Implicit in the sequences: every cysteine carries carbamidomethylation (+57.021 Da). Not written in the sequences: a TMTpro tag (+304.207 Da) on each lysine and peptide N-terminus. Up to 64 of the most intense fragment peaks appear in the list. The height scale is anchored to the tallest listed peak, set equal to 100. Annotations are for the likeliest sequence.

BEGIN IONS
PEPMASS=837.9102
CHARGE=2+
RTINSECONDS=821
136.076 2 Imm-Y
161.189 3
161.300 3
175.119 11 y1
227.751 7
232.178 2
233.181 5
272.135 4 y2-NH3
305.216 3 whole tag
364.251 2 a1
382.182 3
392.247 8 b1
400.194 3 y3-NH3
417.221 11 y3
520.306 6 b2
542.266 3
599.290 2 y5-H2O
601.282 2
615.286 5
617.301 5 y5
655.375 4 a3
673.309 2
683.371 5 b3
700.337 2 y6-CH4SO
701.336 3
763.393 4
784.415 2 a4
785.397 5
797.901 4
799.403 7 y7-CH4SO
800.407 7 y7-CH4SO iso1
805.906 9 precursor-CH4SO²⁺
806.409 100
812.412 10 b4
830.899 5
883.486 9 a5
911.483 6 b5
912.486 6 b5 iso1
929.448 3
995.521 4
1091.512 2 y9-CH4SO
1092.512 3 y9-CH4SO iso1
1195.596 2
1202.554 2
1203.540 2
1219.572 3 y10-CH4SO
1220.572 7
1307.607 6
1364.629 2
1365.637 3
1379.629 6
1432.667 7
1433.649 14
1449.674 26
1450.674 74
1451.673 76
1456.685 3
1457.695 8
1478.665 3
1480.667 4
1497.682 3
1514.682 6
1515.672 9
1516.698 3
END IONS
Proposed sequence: SQYEVM[+15.9949]AEQNR (90%)
Modifications: oxidation on M6; Elemental formula: C63[13C]7H112N18[15N]2O25S; Theoretical neutral mass: 1673.8004 Da; Precursor mass error: +3.3 ppm; Share of listed intensity explained: 24%; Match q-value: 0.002; From protein: Keratin, type I cytoskeletal 19 (KRT19, P08727); Location: 254-264; Taxon: Homo sapiens; Observed mass: 1673.806 Da; Order not fixed by the main ion series: A7-E8, Q9-N10

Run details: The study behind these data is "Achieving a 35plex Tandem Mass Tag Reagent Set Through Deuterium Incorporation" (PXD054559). The sample under study is from Homo sapiens. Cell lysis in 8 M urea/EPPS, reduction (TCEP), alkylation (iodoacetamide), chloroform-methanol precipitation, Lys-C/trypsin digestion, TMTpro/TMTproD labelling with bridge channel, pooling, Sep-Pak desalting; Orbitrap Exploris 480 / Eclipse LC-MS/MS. Recorded for this sample: material: cells. Proteolysis: trypsin. Fragmentation was done with HCD.